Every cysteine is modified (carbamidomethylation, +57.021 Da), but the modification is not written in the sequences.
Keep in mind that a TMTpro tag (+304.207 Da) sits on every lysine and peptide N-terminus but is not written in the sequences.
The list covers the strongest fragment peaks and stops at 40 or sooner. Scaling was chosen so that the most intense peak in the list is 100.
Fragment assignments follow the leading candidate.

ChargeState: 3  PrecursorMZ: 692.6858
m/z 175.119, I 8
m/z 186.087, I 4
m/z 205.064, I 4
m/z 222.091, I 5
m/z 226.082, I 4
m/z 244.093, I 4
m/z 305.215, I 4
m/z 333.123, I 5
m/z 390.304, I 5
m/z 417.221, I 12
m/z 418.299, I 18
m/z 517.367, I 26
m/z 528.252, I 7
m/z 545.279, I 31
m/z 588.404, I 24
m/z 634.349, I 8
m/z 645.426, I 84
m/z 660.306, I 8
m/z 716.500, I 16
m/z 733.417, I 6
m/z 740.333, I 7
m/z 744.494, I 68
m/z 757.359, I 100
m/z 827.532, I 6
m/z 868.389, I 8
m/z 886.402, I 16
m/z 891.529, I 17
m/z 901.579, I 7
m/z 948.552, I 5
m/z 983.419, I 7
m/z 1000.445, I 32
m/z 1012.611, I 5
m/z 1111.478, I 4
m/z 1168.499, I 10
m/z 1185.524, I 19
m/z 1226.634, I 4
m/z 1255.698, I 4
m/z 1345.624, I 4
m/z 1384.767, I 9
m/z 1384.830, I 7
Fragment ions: 175.119 (y1 +R), 417.221 (y4 +GGQ), 545.279 (y5 +Q), 660.306 (y6 +D), 757.359 (y7 +P), 886.402 (y8 +E), 1000.445 (y9 +N), 1185.524 (y11 +GQ), 418.299 (b1 +L), 517.367 (b2 +V), 588.404 (b3 +A), 645.426 (b4 +G), 744.494 (b5 +V), 891.529 (b6 +M[+15.9949]), 948.552 (b7 +G), 528.252 (y5-NH3), 740.333 (y7-NH3), 868.389 (y8-H2O), 983.419 (y9-NH3), 1111.478 (y10-NH3), 1168.499 (y11-NH3), 827.532 (b6-CH4SO), 1012.611 (b8-CH4SO), 1255.698 (b10-CH4SO), 390.304 (a1), 716.500 (a5), 186.087 (internal GQ), 205.064 (internal M[+15.9949]G), 226.082 (internal NE-H2O), 244.093 (internal NE), 333.123 (internal M[+15.9949]GQ), 305.215 (cleaved tag)
Proposed peptides:
#1 LVAGVM[+15.9949]GQNEPDQGGQR [99%]
Mods: oxidation on M6 | Formula: C79[13C]7H143N25[15N]2O30S | Calculated mass: 2075.0390 Da | Matched intensity: 92% | Bond coverage: 14 of 16 | Protein match: 3-hydroxyacyl-CoA dehydrogenase type-2 (Hsd17b10, O70351) | Location: 131-147 | Taxon: Rattus norvegicus | Observed mass: 2075.036 Da

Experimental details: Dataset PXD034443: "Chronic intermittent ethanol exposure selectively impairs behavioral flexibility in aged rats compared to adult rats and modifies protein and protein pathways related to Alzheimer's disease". Material from Rattus norvegicus was analysed. The sample: material: hippocampus; time: young adult (8 weeks old at start); tmt mix: ethanol gavage and water gavage rats; fraction: 4. Protein digestion was performed with trypsin. The measurements were made on Q Exactive HF.